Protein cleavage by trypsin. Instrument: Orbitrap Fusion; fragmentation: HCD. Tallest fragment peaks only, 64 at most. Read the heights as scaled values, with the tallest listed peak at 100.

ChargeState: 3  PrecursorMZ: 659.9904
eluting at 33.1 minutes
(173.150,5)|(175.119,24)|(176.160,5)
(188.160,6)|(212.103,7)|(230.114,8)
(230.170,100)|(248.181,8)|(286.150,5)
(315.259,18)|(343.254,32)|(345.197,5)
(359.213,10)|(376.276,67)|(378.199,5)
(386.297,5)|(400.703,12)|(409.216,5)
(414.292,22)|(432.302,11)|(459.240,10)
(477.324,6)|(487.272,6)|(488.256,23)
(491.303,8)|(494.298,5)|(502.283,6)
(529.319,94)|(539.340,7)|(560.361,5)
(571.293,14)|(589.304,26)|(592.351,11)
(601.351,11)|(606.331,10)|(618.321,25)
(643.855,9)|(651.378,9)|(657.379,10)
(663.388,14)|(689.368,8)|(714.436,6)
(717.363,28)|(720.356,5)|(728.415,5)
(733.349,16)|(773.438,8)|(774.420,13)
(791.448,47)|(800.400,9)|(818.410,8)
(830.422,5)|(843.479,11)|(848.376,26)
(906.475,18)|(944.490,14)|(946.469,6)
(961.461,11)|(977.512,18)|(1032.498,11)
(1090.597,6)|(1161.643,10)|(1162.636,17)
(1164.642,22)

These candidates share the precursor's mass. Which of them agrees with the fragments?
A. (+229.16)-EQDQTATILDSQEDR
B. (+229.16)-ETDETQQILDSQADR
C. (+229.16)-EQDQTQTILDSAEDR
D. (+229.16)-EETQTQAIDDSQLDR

D

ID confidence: 99%
Labelled peaks: 230.170 [cleaved tag], 717.363 [b4], 589.304 [b3], 848.376 [y7], 618.321 [y5], 175.119 [y1], 488.256 [b2], 733.349 [y6], 571.293 [b3-18], 961.461 [y8], 1032.498 [y9], 359.213 [b1], 800.400 [b5-18], 818.410 [b5], 689.368 [a4], 946.469 [b6]